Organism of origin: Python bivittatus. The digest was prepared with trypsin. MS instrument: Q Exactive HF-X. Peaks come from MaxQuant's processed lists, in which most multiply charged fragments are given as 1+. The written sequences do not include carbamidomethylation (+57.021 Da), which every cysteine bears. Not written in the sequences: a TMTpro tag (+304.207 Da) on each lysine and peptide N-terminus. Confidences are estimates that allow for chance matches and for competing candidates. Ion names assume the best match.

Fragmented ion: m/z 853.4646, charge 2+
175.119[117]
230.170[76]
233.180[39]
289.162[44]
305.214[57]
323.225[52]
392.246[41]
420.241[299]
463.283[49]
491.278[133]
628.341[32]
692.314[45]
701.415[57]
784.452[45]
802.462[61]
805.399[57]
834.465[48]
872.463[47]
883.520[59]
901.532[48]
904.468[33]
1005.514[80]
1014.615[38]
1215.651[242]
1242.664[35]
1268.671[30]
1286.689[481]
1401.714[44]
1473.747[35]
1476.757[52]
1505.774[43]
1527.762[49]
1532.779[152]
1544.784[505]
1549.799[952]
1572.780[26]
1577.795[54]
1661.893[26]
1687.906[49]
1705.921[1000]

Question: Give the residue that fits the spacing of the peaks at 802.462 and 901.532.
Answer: The gap is 99.070, which matches valine (V), residue mass 99.068.

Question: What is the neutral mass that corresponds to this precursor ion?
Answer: It comes to 1704.915 Da, via (m/z − 1.00728) × 2.

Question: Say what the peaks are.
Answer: {"y1": 175.119, "y6": 692.314, "y7": 805.399, "y8": 904.468, "y9": 1005.514, "y11": 1215.651, "y12": 1286.689, "b1": 420.241, "b2": 491.278, "b4": 701.415, "b5": 802.462, "b6": 901.532, "b7": 1014.615, "y12-H2O": 1268.671, "b5-H2O": 784.452, "b6-H2O": 883.520, "a1": 392.246, "a2": 463.283, "precursor": 1705.921, "cleaved tag": 305.214}

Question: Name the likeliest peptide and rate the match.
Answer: DAPITVLGCTQAR
ID confidence: almost certain, 99%
Also possible: nothing close

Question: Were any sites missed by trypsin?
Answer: No missed cleavages.

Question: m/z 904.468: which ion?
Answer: What appears at m/z 904.468 is y8, namely the last 8 residues (VLGCTQAR), charge 1+.

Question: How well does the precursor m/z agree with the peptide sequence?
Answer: The calculated m/z is 853.4649, so the error is -0.4 ppm.

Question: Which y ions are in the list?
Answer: y1, y6, y7, y8, y9, y11 and y12.